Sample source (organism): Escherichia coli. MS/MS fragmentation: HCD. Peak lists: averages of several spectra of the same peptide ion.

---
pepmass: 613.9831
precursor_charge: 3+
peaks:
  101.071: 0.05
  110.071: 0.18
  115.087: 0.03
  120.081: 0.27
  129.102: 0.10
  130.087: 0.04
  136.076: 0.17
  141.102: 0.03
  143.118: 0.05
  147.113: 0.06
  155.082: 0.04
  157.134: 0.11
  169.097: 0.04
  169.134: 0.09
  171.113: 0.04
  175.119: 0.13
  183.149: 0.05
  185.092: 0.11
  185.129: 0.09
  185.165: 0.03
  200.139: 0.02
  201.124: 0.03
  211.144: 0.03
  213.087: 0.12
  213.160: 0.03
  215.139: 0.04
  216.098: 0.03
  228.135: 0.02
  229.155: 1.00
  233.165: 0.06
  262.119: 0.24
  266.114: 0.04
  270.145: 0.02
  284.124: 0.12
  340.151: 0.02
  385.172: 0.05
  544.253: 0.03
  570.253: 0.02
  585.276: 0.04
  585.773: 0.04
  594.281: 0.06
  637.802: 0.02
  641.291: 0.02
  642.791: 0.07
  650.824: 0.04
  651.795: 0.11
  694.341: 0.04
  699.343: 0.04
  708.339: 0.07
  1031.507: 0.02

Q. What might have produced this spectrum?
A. DPATGQAHTAHTNLPVPL
Confidence: near certain

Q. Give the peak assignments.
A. Imm-Q (101.071) | Imm-H (110.071) | int PA-CO (141.102) | int PA (169.097) | a2 (185.092) | int NL-CO (200.139) | y2-H2O (211.144) | b2 (213.087) | int TN (216.098) | int NL (228.135) | y2 (229.155) | b3-H2O (266.114) | int PAT (270.145) | b3 (284.124) | b4 (385.172) | b11++ (544.253) | b6 (570.253) | b12-H2O++ (585.773) | b7 (641.291) | b13-H2O++ (642.791) | b13++ (651.795) | b14++ (708.339)